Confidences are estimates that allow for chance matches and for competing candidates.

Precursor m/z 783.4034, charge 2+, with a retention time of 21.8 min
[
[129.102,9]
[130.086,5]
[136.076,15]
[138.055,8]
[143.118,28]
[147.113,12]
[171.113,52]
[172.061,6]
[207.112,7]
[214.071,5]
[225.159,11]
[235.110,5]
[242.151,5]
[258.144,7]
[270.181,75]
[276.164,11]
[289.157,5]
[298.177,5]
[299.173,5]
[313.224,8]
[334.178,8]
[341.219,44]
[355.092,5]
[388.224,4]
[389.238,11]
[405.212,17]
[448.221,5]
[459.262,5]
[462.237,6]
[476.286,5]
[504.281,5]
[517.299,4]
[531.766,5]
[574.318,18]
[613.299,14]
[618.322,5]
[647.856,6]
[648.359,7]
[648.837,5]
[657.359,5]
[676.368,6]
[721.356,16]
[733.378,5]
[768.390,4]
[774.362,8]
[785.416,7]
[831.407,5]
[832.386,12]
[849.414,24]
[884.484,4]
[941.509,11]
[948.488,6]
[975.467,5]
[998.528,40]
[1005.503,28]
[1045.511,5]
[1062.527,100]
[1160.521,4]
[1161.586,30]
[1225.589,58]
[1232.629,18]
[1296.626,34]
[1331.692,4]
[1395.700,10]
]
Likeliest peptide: AVVAYGGVQM(ox)GQLEK
Chance of being right: 0.99
Close rivals: none close
Mods: oxidation on M10; Elemental formula: C68H112N18O22S; Precursor mass error: +0.2 ppm; Intensity explained: 84%; Cleavages seen: 12 of 14; Species: Cellulophaga lytica; Observed mass: 1564.792 Da
Peak annotations: y1-H2O = 129.102 | y1-NH3 = 130.086 | Y immonium = 136.076 | a2 = 143.118 | y1 = 147.113 | b2 = 171.113 | int. AY-CO = 207.112 | int. AY = 235.110 | int. QL = 242.151 | y2-H2O = 258.144 | b3 = 270.181 | int. GQL = 299.173 | a4 = 313.224 | int. VAY = 334.178 | b4 = 341.219 | y3 = 389.238 | a5 = 476.286 | b5 = 504.281 | y4 = 517.299 | y10++ = 531.766 | y5 = 574.318 | y11++ = 613.299 | b7 = 618.322 | y6-CH4SO = 657.359 | y6 = 721.356 | y7-CH4SO = 785.416 | y7-H2O = 831.407 | y7-NH3 = 832.386 | y7 = 849.414 | y8-CH4SO = 884.484 | y9-CH4SO = 941.509 | y8 = 948.488 | b10-NH3 = 975.467 | y10-CH4SO = 998.528 | y9 = 1005.503 | y10 = 1062.527 | y11-CH4SO = 1161.586 | y11 = 1225.589 | y12-CH4SO = 1232.629 | y12 = 1296.626 | y13-CH4SO = 1331.692 | y13 = 1395.700

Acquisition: The study covers Cellulophaga lytica and Pseudosulfitobacter pseudonitzschiae. The proteins had been digested by trypsin. Run on Orbitrap Exploris 480, fragmented with HCD.